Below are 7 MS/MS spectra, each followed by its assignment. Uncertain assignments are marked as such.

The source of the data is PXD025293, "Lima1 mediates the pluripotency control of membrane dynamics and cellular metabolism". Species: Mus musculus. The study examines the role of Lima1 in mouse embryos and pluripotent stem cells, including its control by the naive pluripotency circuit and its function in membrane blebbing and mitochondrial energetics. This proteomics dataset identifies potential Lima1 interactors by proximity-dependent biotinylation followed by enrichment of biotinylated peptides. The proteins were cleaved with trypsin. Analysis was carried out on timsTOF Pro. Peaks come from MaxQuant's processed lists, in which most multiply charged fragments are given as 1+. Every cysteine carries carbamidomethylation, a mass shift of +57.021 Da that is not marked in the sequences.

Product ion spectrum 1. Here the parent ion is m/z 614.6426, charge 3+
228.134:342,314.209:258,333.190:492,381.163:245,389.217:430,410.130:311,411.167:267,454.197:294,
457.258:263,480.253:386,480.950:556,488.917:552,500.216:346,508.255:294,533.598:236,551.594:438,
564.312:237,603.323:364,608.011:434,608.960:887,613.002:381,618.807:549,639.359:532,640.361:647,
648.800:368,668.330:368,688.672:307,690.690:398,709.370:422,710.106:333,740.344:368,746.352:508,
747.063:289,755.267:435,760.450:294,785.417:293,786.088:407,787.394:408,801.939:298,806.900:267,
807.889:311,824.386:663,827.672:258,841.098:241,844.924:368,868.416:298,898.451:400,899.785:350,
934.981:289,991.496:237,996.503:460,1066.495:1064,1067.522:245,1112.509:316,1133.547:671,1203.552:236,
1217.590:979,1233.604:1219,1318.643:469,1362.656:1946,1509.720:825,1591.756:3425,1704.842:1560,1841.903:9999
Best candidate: HILFQHGGQDTQFWK (confidence 99%)
Calculated mass: 1840.9009 Da
Explained intensity: 57%
Protein match: F-box only protein 6 (Fbxo6, Q9QZN4)
Species: Mus musculus
Assigned peaks:
prec: 1841.903
y13: 1591.756
b12: 1362.656
y14: 1704.842
y9: 1066.495
prec-NH3+++: 608.960
b13: 1509.720
b10: 1133.547
y6: 824.386
b5: 639.359
b13-H2O++: 746.352
y2: 333.190
LFQ internal: 389.217
y5: 709.370
y3: 480.253
y10: 1203.552

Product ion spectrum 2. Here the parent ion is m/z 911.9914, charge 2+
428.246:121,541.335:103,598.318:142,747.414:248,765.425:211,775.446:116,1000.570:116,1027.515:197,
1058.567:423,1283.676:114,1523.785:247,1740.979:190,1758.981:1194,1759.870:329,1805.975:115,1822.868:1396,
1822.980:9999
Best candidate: VTVQLSHPADM(ox)QLVLR (confidence 90%)
Calculated mass: 1821.9771 Da
Explained intensity: 76%
Protein match: Kinesin family member 13B (Kif13b, A0A286YCV9)
Species: Mus musculus
Assigned peaks:
prec: 1822.980
y9: 1058.567
b7-H2O: 747.414
y13: 1523.785
b7: 765.425
y10++: 598.318
b4: 428.246
y6: 775.446
b5: 541.335

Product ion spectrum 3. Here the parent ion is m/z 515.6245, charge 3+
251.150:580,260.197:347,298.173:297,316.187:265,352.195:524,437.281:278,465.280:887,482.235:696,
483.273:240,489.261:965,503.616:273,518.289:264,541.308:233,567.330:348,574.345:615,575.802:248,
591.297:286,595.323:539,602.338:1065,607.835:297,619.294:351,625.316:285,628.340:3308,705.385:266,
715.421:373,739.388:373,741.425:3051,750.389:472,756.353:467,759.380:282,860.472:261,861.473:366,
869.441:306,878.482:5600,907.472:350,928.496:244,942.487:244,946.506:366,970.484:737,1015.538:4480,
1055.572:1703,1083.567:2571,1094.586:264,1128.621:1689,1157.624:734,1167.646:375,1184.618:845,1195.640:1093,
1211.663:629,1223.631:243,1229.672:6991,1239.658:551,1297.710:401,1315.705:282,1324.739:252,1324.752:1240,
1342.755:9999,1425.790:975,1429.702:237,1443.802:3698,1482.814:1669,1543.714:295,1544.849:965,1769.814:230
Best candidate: TTLTLHHLSSGHLK (confidence 99%)
Calculated mass: 1543.8471 Da
Explained intensity: 66%
Protein match: ER membrane protein complex subunit 1 (Emc1, Q8C7X2)
Species: Mus musculus
Assigned peaks:
y12: 1342.755
y11: 1229.672
y8: 878.482
y9: 1015.538
y13: 1443.802
y6: 628.340
y7: 741.425
y10: 1128.621
y12-H2O: 1324.752
y13-H2O: 1425.790
prec: 1544.849
LTLH internal: 465.280
y11-H2O: 1211.663
LH internal: 251.150
TLH internal: 352.195
y2: 260.197
b3-H2O: 298.173
b3: 316.187
y8-H2O: 860.472
y5: 541.308

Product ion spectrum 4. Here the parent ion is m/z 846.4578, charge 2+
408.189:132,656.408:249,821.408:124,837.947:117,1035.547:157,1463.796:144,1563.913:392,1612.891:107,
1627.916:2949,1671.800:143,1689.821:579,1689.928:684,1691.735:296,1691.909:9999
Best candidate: VSVTIRPGM(ox)TLLM(ox)NK (confidence 60%)
Assigned peaks:
prec: 1691.909
b6: 656.408
y3: 408.189
prec-NH3++: 837.947

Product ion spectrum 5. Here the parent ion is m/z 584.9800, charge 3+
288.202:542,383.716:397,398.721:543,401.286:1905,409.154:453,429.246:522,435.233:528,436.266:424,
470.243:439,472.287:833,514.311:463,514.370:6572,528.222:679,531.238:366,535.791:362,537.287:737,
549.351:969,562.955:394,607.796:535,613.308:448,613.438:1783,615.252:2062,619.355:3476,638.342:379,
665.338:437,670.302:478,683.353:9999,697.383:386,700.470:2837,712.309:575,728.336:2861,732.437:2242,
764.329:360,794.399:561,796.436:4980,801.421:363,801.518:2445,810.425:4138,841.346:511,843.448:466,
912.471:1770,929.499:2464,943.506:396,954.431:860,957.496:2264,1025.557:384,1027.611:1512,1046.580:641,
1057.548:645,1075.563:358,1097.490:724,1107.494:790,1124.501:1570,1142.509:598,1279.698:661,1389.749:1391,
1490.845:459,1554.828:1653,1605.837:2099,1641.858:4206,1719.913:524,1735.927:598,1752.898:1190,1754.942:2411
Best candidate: KHAVLM(ox)NFLFTM(ox)LR (confidence 99%)
Calculated mass: 1751.9215 Da
Explained intensity: 40%
Protein match: Coatomer subunit gamma-1 (Copg1, Q9QZE5)
Species: Mus musculus
Assigned peaks:
y5: 683.353
y6: 796.436
b7: 810.425
y5-CH4SO: 619.355
a8: 929.499
b8: 957.496
y6-CH4SO: 732.437
b5: 549.351
y4-CH4SO: 472.287
y8: 1057.548
y6++: 398.721
y2: 288.202
y3: 435.233
M(ox)NF internal: 409.154
b8-H2O++: 470.243
y5-H2O: 665.338
b4: 436.266
y7: 943.506
b9++: 535.791

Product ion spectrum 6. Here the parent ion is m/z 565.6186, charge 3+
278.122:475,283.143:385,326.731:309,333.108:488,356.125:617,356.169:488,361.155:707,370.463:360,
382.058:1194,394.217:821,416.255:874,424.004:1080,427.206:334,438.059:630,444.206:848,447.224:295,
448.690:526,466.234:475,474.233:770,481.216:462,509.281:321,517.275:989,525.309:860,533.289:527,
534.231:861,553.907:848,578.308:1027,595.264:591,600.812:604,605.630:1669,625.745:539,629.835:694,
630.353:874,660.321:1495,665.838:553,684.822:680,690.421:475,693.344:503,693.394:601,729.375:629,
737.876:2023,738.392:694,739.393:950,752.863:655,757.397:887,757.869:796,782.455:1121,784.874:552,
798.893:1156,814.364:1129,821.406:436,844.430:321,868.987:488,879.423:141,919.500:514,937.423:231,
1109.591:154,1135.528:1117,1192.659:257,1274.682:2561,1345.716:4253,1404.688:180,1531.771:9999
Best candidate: YGEAFAHHGSLQIHK (confidence 99%)
Calculated mass: 1693.8325 Da
Explained intensity: 42%
Protein match: Zinc finger protein 958 (Zfp958, Q99LG7)
Species: Mus musculus
Assigned peaks:
y14: 1531.771
y12: 1345.716
y11: 1274.682
y13++: 737.876
y7: 782.455
y14-H2O++: 757.397
y4: 525.309
y14-NH3++: 757.869
y13-NH3++: 729.375
y8: 919.500
FAH internal: 356.169
AFAH internal: 427.206
y10-H2O: 1109.591

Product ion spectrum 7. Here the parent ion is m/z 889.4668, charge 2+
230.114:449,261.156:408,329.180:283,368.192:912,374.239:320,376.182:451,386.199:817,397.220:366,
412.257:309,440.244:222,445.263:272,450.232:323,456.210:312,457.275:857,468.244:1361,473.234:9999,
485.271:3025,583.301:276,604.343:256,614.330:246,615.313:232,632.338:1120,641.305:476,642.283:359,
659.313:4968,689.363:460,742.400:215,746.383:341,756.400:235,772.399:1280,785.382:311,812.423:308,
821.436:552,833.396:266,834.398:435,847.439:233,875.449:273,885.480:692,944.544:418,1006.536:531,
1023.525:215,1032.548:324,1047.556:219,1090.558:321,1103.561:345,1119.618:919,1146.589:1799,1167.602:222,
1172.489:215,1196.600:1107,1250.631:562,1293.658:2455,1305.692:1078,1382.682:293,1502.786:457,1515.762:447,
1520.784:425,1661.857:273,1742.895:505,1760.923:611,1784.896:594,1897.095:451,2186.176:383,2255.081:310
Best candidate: GVTQVFGGFLLWPDNK (confidence 99%)
Calculated mass: 1776.9199 Da
Explained intensity: 76%
Protein match: Dihydroxyacetone phosphate acyltransferase (Gnpat, P98192)
Species: Mus musculus
Assigned peaks:
y4: 473.234
y5: 659.313
b5: 485.271
y11: 1293.658
y10: 1146.589
b5-NH3: 468.244
y6: 772.399
b6: 632.338
b12: 1305.692
b11: 1119.618
b4-H2O: 368.192
a5: 457.275
b4: 386.199
y7: 885.480
b10: 1006.536
y5-H2O: 641.305
b7: 689.363
y13-H2O: 1502.786
y3: 376.182
TQ internal: 230.114
y13: 1520.784
y2: 261.156
LWP internal: 397.220
y5-NH3: 642.283
b8: 746.383
y8: 1032.548
y4-NH3: 456.210
VTQ internal: 329.180
a6: 604.343
b6-H2O: 614.330
b6-NH3: 615.313